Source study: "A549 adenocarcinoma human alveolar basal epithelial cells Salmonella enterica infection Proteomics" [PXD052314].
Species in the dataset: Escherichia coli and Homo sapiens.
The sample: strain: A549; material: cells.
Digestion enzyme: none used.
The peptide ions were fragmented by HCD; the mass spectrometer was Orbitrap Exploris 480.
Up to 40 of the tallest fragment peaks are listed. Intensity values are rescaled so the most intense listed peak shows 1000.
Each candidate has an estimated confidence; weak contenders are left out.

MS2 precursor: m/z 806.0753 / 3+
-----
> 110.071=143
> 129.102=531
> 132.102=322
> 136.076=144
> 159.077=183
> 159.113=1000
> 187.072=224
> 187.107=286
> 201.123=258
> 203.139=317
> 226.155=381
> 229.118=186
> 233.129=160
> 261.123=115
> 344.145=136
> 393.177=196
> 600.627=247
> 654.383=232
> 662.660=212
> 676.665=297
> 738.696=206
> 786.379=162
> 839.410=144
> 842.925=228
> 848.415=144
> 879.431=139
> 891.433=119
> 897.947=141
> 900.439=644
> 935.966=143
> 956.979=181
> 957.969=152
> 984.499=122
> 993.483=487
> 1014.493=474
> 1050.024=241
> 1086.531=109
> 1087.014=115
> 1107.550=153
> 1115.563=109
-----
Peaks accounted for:
| m/z | ion |
|---|---|
| 132.102 | y1 +I |
| 203.139 | y2 +A |
| 1115.563 | y20++ |
| 187.107 | b2 +SV |
| 879.431 | b16++ |
| 935.966 | b17++ +I |
| 993.483 | b18++ +D |
| 1050.024 | b19++ +I |
| 1107.550 | b20++ +D |
| 984.499 | b18-H2O++ |
| 159.113 | a2 |
| 344.145 | DDI internal |
| 654.383 | PKVETV internal |
Best candidate: SVPKVETVKSDNKDDDIDIDAI
Posterior probability: 90%
Mods: none
Theoretical neutral mass: 2415.2017 Da
Matched intensity: 38%
Backbone bonds with an ion: 7 of 21
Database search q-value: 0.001
Observed mass: 2415.204 Da
Order taken from the database: S1-V2, P3-D16